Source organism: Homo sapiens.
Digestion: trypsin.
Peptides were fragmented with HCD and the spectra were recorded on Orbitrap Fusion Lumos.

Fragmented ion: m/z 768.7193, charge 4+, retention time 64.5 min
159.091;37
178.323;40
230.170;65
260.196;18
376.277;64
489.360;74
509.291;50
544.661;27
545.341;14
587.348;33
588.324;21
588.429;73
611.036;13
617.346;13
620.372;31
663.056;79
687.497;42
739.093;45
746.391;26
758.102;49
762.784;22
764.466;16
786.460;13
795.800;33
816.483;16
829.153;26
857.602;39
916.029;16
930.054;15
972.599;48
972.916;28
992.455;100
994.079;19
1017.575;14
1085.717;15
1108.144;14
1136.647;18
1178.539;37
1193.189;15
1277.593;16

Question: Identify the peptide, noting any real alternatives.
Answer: (tmt)-GK(tmt)GGSGDSAVK(tmt)QVQIDGLVVLK(tmt)
Confidence: secure

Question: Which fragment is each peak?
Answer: y1 = 376.277, y2 = 489.360, y3 = 588.429, y4 = 687.497, y6 = 857.602, y8 = 1085.717, b7 = 1017.575, b7^2 = 509.291, b9^2 = 588.324, b11^2 = 816.483, b11^3 = 544.661, b12^3 = 587.348, b13^2 = 930.054, b13^3 = 620.372, b14^2 = 994.079, b14^3 = 663.056, b16^2 = 1108.144, b16^3 = 739.093, b17^2 = 1136.647, b17^3 = 758.102, b18^2 = 1193.189, b18^3 = 795.800, p-NH3^4 = 764.466, cleaved tag = 230.170

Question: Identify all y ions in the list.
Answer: y1, y2, y3, y4, y6 and y8.

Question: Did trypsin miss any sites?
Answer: Total missed: 2 (after K2 and K11).

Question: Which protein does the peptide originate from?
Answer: Eukaryotic translation initiation factor 3 subunit H (EIF3H, O15372), residues 27 to 48.